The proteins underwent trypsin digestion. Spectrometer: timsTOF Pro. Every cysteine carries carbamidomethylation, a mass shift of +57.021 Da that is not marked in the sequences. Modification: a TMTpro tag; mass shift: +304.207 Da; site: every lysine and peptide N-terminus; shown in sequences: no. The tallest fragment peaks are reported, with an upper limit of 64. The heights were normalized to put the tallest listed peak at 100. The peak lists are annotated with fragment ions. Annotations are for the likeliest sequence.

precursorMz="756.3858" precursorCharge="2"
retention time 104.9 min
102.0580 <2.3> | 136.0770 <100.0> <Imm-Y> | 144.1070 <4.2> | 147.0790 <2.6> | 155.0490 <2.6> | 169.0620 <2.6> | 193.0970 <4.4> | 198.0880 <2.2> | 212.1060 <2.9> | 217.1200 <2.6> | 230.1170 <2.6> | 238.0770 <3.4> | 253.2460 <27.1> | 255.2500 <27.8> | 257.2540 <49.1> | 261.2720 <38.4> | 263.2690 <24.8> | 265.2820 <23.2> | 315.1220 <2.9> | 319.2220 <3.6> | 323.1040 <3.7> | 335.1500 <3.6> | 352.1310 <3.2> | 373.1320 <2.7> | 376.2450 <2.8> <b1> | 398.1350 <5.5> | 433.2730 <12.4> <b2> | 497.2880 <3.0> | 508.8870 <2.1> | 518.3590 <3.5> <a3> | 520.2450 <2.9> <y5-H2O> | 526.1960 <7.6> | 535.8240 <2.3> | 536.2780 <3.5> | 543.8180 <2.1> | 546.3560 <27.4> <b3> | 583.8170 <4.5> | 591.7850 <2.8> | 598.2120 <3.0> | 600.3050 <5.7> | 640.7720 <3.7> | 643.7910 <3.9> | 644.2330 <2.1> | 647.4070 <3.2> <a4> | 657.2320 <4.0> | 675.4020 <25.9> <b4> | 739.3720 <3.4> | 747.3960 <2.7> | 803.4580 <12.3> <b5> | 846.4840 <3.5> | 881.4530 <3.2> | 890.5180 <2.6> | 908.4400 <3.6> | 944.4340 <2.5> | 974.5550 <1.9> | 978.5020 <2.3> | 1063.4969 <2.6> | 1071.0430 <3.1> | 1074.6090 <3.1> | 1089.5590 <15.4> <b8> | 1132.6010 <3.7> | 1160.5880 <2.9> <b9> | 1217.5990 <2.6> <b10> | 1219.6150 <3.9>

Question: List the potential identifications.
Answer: AGLEQGNDAGYL
ID confidence: 99%
Lower-ranked matches: -

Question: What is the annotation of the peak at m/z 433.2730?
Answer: At m/z 433.2730: b2, corresponding to the first 2 residues (AG), charge 1+.

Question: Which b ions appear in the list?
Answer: b1, b2, b3, b4, b5, b8, b9 and b10.

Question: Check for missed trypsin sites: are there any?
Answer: No missed cleavages.